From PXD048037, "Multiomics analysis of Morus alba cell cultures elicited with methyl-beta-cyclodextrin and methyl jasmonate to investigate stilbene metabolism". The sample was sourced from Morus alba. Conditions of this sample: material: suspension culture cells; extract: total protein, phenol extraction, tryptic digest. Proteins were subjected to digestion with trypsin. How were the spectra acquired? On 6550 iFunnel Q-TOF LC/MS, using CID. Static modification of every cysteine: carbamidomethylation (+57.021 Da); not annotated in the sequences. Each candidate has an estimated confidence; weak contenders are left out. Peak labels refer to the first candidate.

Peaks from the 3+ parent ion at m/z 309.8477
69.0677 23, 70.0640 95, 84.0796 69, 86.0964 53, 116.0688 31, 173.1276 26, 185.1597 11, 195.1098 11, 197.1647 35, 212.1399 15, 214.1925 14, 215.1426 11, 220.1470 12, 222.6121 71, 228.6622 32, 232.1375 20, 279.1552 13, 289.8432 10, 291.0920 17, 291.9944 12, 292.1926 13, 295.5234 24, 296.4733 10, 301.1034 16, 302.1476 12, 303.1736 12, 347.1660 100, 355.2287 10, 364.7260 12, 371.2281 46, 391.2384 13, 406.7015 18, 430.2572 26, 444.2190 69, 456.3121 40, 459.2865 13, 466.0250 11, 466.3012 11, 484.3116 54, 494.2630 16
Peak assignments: 70.0640 -> Imm-P, 84.0796 -> Imm-K-NH3, 86.0964 -> Imm-L/I, 214.1925 -> a2, 222.6121 -> y4^2+, 232.1375 -> y2, 279.1552 -> y5^2+, 347.1660 -> y3, 371.2281 -> b3, 444.2190 -> y4, 466.3012 -> b4-H2O, 484.3116 -> b4
Top candidate: KIEIPN[+0.9840]GR
Conf.: highly likely, 85%
Modifications: deamidation on N6; Chemical formula: C40H70N12O13; Precursor mass error: +2.9 ppm; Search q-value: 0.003; Protein: Far upstream element-binding protein 2 (L484_019523, W9R3G4); Precursor neutral mass: 926.521 Da; Order taken from the database: K1-E3, G7-R8